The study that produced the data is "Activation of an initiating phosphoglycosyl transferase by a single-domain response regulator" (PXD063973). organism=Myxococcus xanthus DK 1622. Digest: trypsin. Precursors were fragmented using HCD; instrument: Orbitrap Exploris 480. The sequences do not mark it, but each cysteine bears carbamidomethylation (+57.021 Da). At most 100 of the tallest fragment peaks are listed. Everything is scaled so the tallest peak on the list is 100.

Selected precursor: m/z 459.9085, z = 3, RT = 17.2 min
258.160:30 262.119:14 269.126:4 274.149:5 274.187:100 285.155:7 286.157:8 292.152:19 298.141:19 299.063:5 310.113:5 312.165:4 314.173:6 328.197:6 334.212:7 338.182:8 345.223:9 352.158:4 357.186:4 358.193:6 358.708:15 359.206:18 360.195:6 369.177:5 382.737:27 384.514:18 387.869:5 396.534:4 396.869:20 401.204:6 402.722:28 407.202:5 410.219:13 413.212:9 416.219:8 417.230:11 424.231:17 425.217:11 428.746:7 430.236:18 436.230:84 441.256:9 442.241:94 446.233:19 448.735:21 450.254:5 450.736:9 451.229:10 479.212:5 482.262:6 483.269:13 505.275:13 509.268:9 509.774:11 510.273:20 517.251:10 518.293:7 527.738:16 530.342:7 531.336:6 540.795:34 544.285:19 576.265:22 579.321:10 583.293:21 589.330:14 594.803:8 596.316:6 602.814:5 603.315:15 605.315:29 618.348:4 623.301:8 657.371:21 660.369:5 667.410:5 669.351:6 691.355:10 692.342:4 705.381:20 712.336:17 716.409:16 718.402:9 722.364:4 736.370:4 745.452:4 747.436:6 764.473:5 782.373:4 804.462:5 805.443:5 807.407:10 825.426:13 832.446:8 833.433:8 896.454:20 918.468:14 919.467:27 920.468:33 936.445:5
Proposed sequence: APEAIALEHGDVR
Confidence: 99%
Modifications: none; Share of listed intensity explained: 34%; Cleavages seen: 10 of 12; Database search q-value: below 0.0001; Organism: Myxococcus xanthus; Precursor neutral mass: 1376.704 Da; Order not fixed by the main ion series: G10-D11, V12-R13
Ions assigned:
- y2+, 274.19
- y5++, 292.15
- b3+, 298.14
- int. HGD, 310.11
- int. EAI, 314.17
- b4+, 369.18
- y7++, 413.21
- y12+++, 436.23
- y4+, 446.23
- y8++, 448.74
- int. ALEH, 451.23
- b5+, 482.26
- y9++, 505.28
- y10++, 540.80
- y5+, 583.29
- y11-H2O++, 596.32
- y11++, 605.32
- y6+, 712.34
- y7-H2O+, 807.41
- y7+, 825.43
- y8+, 896.45